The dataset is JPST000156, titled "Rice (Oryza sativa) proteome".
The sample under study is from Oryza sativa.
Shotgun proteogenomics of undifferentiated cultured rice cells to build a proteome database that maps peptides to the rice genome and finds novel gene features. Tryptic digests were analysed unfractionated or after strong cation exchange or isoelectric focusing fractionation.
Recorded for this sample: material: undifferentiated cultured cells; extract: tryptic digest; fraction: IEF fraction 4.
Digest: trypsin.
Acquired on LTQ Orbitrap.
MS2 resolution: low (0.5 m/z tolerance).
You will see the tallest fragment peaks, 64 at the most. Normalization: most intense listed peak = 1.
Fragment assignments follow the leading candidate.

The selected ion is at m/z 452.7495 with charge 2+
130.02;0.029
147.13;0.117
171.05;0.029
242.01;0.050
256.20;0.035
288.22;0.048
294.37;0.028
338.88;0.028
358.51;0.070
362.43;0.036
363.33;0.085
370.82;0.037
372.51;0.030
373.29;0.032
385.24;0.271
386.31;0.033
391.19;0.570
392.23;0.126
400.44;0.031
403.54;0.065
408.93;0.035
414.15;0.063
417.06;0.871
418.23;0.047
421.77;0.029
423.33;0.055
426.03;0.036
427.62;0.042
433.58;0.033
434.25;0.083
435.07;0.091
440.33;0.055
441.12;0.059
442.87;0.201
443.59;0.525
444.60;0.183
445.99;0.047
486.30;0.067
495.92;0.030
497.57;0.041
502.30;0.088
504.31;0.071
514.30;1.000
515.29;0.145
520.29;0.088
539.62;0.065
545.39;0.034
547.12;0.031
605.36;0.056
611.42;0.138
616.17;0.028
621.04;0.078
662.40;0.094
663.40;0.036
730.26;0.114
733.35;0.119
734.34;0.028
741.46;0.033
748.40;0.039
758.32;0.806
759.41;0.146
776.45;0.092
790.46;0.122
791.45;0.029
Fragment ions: 147.13 is y1 | 391.19 is y3 | 520.29 is y4 | 748.40 is y6 | 256.20 is b2 | 385.24 is b3 | 514.30 is b4 | 611.42 is b5 | 758.32 is b6 | 373.29 is y3-H2O | 502.30 is y4-H2O | 741.46 is b6-NH3 | 486.30 is a4 | 443.59 is p-H2O++ | 386.31 is b3 iso1 | 392.23 is y3 iso1 | 515.29 is b4 iso1 | 759.41 is b6 iso1
Peptide candidates:
1. RVEEPFK	confident
Molecular formula: C41H65N11O12 | Monoisotopic mass: 903.4814 Da | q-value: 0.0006 | Protein: Dehydrogenase-like protein (Os02g0556100, B9F0J7) | Residues: 43-49 | Protein's organism: Oryza sativa | Order not fixed by the main ion series: none